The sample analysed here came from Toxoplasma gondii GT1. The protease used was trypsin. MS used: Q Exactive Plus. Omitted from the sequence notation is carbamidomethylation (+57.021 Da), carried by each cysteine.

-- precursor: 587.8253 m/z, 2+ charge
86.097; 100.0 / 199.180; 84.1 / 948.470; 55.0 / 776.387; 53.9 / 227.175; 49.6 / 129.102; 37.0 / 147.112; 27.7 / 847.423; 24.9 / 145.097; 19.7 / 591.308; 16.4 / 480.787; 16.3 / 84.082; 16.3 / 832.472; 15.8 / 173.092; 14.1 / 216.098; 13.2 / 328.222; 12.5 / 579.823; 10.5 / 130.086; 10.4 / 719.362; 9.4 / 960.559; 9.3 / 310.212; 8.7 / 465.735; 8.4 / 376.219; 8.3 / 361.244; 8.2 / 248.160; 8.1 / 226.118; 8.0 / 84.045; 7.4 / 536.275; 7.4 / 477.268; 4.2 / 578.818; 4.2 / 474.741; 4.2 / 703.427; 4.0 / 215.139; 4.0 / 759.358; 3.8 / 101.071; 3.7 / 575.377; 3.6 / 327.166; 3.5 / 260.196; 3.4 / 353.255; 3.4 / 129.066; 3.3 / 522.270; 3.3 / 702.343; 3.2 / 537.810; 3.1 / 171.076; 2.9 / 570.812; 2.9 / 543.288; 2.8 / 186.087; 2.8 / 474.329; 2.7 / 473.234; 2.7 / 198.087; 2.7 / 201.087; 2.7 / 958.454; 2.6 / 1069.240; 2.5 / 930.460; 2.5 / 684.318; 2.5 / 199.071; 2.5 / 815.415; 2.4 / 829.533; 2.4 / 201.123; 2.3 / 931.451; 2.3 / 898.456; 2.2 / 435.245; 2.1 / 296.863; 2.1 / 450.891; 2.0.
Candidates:
1. LLTAGQNTGATK: secure
Elemental formula: C49H87N15O18
Monoisotopic mass: 1173.6354 Da
Precursor error: +0.6 ppm
Bond coverage: 9 of 11
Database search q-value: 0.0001
Identified fragments: 86.097 immonium L/I; 199.180 a2; 948.470 y10; 776.387 y8; 227.175 b2; 129.102 y1-H2O; 147.112 y1; 847.423 y9; 145.097 internal-TA-CO; 591.308 y6; 84.082 immonium K-NH3; 173.092 internal-TA; 216.098 internal-NT; 328.222 b3; 130.086 y1-NH3; 719.362 y7; 310.212 b3-H2O; 465.735 y10-H2O 2+; 376.219 y4; 248.160 y2; 84.045 immonium Q-NH3; 477.268 y5; 578.818 prec-H2O 2+; 474.741 y10 2+; 215.139 internal-LT; 759.358 y8-NH3; 101.071 immonium Q; 129.066 internal-AG; 702.343 y7-NH3; 186.087 internal-GQ; 198.087 internal-NT-H2O; 930.460 y10-H2O; 931.451 y10-NH3